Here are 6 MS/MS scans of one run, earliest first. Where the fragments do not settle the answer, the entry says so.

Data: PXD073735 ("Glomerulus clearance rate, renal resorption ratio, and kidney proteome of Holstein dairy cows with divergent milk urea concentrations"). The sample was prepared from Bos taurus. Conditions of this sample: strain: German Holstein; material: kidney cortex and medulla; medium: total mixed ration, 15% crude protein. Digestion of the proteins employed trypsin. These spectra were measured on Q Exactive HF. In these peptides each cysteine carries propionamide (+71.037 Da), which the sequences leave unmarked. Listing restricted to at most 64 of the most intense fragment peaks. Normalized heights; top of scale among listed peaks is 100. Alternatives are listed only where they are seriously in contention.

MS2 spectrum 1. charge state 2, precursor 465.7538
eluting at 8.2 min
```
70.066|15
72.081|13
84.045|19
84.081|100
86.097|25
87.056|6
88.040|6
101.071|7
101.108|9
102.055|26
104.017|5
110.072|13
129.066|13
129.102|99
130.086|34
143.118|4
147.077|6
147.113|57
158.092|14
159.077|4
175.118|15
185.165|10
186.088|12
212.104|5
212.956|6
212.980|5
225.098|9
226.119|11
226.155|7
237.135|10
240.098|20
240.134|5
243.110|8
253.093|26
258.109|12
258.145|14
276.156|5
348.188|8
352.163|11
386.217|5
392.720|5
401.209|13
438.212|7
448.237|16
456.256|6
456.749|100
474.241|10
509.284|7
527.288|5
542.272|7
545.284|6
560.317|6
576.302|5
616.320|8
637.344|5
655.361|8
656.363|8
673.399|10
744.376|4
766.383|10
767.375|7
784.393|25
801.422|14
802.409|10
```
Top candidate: EQLRQEK
Assignment confidence: likely, 80%
Not ruled out: something unlisted - unlikely, 20%
Fragment assignments:
147.11,y1
276.16,y2
560.32,y4
673.40,y5
258.11,b2
527.29,b4
784.39,b6
129.10,y1-H2O
130.09,y1-NH3
258.15,y2-H2O
392.72,y6-NH3^2
240.10,b2-H2O
509.28,b4-H2O
637.34,b5-H2O
766.38,b6-H2O
767.38,b6-NH3
102.06,a1
456.75,parent-H2O^2
84.05,E-H2O immonium
84.08,K-NH3 immonium
86.10,L/I immonium
101.07,Q immonium
101.11,K immonium

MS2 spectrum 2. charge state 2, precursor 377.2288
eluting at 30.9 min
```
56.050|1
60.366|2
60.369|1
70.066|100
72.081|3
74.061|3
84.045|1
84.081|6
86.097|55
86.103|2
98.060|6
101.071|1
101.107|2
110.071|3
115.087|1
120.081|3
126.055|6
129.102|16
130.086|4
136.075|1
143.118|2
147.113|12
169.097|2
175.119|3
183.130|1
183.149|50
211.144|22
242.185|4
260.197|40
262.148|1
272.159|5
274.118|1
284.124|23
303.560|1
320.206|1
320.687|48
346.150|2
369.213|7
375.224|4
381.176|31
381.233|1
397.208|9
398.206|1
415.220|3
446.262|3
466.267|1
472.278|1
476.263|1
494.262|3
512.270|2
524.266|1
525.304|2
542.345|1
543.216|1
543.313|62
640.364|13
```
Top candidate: LPPADLK
Assignment confidence: probable, 95%
Not ruled out: n/a
Modified residues: none
Fragment assignments:
147.11,y1
260.20,y2
375.22,y3
446.26,y4
543.31,y5
272.16,y5^2
640.36,y6
320.69,y6^2
211.14,b2
494.26,b5
129.10,y1-H2O
130.09,y1-NH3
242.19,y2-H2O
525.30,y5-H2O
183.15,a2
466.27,a5
169.10,internal-PA
284.12,internal-PAD
381.18,internal-PPAD
397.21,internal-PADL
70.07,P immonium
84.08,K-NH3 immonium
86.10,L/I immonium
101.11,K immonium

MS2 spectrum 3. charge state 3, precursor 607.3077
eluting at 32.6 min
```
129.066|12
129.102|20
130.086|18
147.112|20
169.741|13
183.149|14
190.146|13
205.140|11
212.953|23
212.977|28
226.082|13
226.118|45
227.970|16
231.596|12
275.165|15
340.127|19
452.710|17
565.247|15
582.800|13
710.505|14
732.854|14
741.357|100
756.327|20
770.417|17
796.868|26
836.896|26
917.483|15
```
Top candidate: no confident match

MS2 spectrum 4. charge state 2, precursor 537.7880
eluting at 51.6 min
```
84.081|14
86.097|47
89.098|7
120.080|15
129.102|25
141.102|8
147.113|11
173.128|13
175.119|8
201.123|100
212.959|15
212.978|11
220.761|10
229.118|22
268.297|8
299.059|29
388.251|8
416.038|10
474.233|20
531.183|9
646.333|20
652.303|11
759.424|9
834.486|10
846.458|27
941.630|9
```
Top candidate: DLSLEEIQK
Assignment confidence: probable, 90%
Not ruled out: n/a
Modified residues: none
Fragment assignments:
147.11,y1
388.25,y3
646.33,y5
759.42,y6
846.46,y7
229.12,b2
129.10,y1-H2O
201.12,a2
84.08,K-NH3 immonium
86.10,L/I immonium

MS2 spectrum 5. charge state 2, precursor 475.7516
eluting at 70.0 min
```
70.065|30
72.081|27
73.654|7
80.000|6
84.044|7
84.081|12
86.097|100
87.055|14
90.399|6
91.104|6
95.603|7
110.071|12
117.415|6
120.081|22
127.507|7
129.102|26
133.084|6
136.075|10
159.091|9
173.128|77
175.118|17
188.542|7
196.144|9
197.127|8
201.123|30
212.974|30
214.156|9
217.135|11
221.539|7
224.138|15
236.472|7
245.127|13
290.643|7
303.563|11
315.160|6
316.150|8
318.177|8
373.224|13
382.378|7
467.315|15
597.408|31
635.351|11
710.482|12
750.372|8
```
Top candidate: unidentified

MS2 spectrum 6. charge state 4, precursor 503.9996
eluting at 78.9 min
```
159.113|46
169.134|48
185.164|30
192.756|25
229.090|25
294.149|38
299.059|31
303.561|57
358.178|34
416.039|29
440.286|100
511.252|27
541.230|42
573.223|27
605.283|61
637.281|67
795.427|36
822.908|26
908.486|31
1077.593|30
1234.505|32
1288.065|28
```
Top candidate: no peptide assigned